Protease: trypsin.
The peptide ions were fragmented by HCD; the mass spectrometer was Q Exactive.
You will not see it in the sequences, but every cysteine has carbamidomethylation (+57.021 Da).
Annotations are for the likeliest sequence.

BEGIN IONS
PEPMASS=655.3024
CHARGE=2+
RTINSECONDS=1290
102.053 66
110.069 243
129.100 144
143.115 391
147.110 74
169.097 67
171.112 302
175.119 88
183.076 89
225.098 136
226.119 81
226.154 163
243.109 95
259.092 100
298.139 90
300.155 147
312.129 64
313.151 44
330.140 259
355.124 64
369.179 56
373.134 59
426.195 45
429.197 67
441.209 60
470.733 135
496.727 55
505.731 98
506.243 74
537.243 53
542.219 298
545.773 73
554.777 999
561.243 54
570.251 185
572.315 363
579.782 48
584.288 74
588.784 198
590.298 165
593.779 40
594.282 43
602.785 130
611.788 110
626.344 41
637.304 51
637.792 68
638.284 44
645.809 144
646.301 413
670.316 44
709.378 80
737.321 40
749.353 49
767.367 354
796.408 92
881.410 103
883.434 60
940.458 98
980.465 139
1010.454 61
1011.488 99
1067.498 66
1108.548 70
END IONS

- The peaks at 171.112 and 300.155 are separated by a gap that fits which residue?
  With a residue mass of 129.043, glutamate (E) matches the gap of 129.043.

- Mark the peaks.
  102.053 immonium E, 110.069 immonium H, 143.115 a2, 171.112 b2, 225.098 y2-H2O, 226.154 int. PK, 243.109 y2, 259.092 int. EE, 300.155 b3, 312.129 y3-H2O, 330.140 y3, 355.124 int. EEN-H2O, 373.134 int. EEN, 429.197 b4, 441.209 y8++, 496.727 y9-H2O++, 505.731 y9++, 542.219 y5, 561.243 y10-H2O++, 570.251 y10++, 593.779 b11-H2O++, 594.282 b11-H2O++ iso1, 602.785 b11++, 646.301 precursor-H2O++, 670.316 y6, 749.353 y7-H2O, 767.367 y7, 881.410 y8, 980.465 b9, 1010.454 y9, 1067.498 b10

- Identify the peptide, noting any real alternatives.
  GIEENPKPDSHS (prob. 99%)

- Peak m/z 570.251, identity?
  The peak at m/z 570.251 belongs to y10++, i.e. the last 10 residues (EENPKPDSHS), charge 2+.

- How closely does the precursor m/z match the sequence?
  Taking 655.3046 as the calculated m/z, the error equals -3.3 ppm.

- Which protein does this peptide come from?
  Ceramide kinase (CERK, Q8TCT0), residues 526 to 537.

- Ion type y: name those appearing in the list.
  y2, y3, y5, y6, y7, y8, y9 and y10.